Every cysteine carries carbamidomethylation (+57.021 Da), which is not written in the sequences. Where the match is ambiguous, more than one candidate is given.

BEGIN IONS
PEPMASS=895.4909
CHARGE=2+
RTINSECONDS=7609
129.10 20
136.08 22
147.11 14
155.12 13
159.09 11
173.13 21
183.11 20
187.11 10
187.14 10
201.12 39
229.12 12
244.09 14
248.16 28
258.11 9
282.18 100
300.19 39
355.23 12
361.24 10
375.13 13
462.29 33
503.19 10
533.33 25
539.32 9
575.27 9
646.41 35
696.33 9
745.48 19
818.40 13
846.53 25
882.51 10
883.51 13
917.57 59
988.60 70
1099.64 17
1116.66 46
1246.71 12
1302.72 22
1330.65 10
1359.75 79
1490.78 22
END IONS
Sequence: ISVMGGEQAATVLATITK
ID confidence: very high
Could also be: nothing close
Error: +1.0 ppm | Share of listed intensity explained: 82% | Bonds covered: 15 of 17 | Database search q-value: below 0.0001 | Protein match: Methylcrotonoyl-CoA carboxylase beta chain, mitochondrial (mccc2, A0A8C4H512) | Location: 471-488 | Protein's organism: Dicentrarchus labrax
Fragment annotation:
ion	m/z
b3-H2O	282.18
y14	1359.75
y10	988.60
y9	917.57
y11	1116.66
b2	201.12
b3	300.19
y6	646.41
y4	462.29
y2	248.16
y8	846.53
y5	533.33
y15	1490.78
y13	1302.72
a2	173.13
y1-H2O	129.10
b2-H2O	183.11
y7	745.48
y11-NH3	1099.64
y1	147.11
GGE internal	244.09
MGGE internal	375.13
y3	361.24
SV internal	187.11
EQ internal	258.11

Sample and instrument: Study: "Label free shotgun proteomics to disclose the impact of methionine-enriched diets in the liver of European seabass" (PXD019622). Origin (species): Dicentrarchus labrax. Proteolytic enzyme: trypsin. Tandem mass spectra were obtained on Q Exactive.